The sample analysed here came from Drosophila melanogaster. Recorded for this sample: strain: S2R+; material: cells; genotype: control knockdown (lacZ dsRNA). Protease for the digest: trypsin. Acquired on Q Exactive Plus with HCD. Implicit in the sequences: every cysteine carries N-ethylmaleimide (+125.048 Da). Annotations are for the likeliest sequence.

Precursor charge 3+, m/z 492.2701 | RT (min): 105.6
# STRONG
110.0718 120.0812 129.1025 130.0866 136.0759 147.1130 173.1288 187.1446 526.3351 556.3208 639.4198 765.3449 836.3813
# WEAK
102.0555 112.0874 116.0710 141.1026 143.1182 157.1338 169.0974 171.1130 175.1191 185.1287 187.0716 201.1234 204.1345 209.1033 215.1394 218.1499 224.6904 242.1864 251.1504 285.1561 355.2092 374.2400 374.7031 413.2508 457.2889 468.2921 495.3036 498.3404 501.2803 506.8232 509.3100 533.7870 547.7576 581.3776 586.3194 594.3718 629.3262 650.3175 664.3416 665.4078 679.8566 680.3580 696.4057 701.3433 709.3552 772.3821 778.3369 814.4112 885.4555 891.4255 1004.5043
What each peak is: 147.11 -> y1, 204.13 -> y2, 374.24 -> y4, 650.32 -> y6, 765.34 -> y7, 836.38 -> y8, 242.19 -> b2, 413.25 -> b4, 526.34 -> b5, 639.42 -> b6, 129.10 -> y1-H2O, 130.09 -> y1-NH3, 586.32 -> y6-CH4SO, 701.34 -> y7-CH4SO, 772.38 -> y8-CH4SO, 509.31 -> b5-NH3, 498.34 -> a5, 285.16 -> int LNG, 102.06 -> immonium E
Assignment: KLNGILADEM[Oxidation]GLGK, probability 0.99
Modifications: oxidation on M10
Molecular formula: C63H111N17O21S
Precursor error: +1.6 ppm
Matched intensity: 39%